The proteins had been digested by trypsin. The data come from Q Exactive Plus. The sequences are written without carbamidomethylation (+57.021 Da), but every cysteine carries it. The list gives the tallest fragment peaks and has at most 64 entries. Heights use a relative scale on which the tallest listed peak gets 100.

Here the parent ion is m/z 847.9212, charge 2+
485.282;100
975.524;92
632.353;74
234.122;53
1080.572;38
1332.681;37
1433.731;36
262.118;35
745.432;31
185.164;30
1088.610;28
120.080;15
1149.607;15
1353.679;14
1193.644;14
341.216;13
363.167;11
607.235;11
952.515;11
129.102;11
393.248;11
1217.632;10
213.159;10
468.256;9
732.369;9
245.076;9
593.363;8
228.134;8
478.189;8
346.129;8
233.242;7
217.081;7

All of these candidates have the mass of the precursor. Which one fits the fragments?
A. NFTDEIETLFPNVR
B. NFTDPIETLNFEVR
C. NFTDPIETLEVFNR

Result: A, NFTDEIETLFPNVR. Ion matches (b and y): 12 for A, 6 for B and 6 for C.

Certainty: 99%
Assignments:
immonium F 120.08
TD internal 217.08
a2 234.12
DE internal 245.08
b2 262.12
b3 363.17
y4-NH3 468.26
b4 478.19
y4 485.28
b5 607.24
y5 632.35
y6 745.43
y8 975.52
y9 1088.61
y10 1217.63
y11 1332.68
y12 1433.73